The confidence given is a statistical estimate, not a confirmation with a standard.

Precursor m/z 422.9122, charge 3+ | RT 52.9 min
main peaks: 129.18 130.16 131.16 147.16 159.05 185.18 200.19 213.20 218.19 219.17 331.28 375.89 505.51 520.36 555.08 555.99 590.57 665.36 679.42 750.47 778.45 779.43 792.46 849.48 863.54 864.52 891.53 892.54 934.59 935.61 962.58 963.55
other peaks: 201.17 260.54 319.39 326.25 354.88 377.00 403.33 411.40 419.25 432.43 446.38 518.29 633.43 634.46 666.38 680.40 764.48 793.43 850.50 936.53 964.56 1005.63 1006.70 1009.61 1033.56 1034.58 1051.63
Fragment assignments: 147.16 is y(1) +K, 218.19 is y(2) +A, 331.28 is y(3) +L, 1009.61 is y(8), 505.51 is y(8)^2, 555.08 is y(9)^2 +V, 590.57 is y(10)^2 +A, 159.05 is b(2) +SA, 129.18 is y(1)-18, 200.19 is y(2)-18, 403.33 is b(7)-18^2, 131.16 is a(2)
ID: SAVFRDFLLAK
Confidence: near certain
Modified residues: none
Calculated mass: 1265.7132 Da
Mass error: +1.2 ppm
Bond coverage: 6 of 10
From protein: Signal-induced proliferation-associated 1-like protein 2 (Sipa1l2, Q80TE4)
Residues: 774-784

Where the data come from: Material from Mus musculus was analysed. Sample details: strain: TX1072 female embryonic stem cell line or derived clone; material: embryonic stem cell nuclear extract; extract: anti-FLAG immunoprecipitation, on-bead digest. The enzyme used for digestion was trypsin. MS instrument: Orbitrap Fusion | fragmentation: HCD. Expect fragment mass errors of up to 0.5 m/z.